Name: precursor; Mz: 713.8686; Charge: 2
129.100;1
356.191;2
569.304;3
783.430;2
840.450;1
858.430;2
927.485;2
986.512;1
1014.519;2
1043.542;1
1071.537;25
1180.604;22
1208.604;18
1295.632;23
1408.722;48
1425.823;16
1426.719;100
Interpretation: SPRLDLTGSSGHSL
Estimated confidence: 0.99
Molecular formula: C59H99N19O22
Matched intensity: 75%
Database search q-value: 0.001
Source protein: Inactive glycosyltransferase 25 family member 3 (CERCAM, Q5T4B2)
Protein positions: 574-587
Measured neutral mass: 1425.723 Da
Residues whose order the peaks leave open: S1-D5, L6-T7
Identified fragments:
356.191	y_3
569.304	b_5
783.430	b_7
840.450	b_8
858.430	y_9
927.485	b_9
1014.519	b_10
1043.542	a_11
1071.537	b_11
1180.604	a_12
1208.604	b_12
1295.632	b_13
1426.719	precursor

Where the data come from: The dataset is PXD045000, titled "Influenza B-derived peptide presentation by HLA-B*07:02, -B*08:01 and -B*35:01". The sample analysed here came from Homo sapiens. The study identifies influenza B virus peptides presented by HLA-B*07:02, -B*08:01 and -B*35:01, using C1R B-lymphoblastoid cells transfected with each allele, infected with influenza B or left uninfected, and profiling HLA class I immunopeptidomes. This deposit holds the uninfected C1R.B*07:02 and C1R.B*35:01 samples, each split into 9 peptide fraction pools. Conditions of this sample: strain: C1R.B*07:02; material: B-lymphoblastoid cells; genotype: transfected with HLA-B*07:02; treatment: uninfected; extract: HLA class I peptides immunopurified with W6/32 antibody; fraction: pool 6. No protease digestion was performed before the peptides were measured. The data come from Q Exactive.